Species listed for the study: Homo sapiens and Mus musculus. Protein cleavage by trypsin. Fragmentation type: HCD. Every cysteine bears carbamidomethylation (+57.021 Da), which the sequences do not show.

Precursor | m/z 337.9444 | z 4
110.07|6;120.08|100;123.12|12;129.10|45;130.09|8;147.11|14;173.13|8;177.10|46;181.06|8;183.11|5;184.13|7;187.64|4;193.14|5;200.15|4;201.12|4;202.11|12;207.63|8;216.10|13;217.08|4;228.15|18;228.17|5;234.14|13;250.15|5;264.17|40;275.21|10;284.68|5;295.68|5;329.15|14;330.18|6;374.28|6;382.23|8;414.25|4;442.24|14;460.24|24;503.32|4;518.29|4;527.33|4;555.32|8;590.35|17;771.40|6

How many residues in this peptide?
Residue count: 12.

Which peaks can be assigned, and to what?
imm(F) 120.08, y1-H2O 129.10, y1-NH3 130.09, y1 147.11, int LS-CO 173.13, a2 177.10, int LS-H2O 183.11, y3^2 187.64, int LS 201.12, int SE 217.08, int VK 228.17, y2 275.21, y5^2 295.68, int GDR 329.15, y3 374.28, y10^3 382.23, int GDRL 442.24, y4 503.32, y5 590.35

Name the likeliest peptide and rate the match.
GFGDRLLSEVKK
Posterior probability: 99%

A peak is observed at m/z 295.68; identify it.
m/z 295.68 = y5^2; the last 5 residues (SEVKK), charge 2+.

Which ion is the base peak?
m/z 120.08: imm(F), the immonium ion of phenylalanine.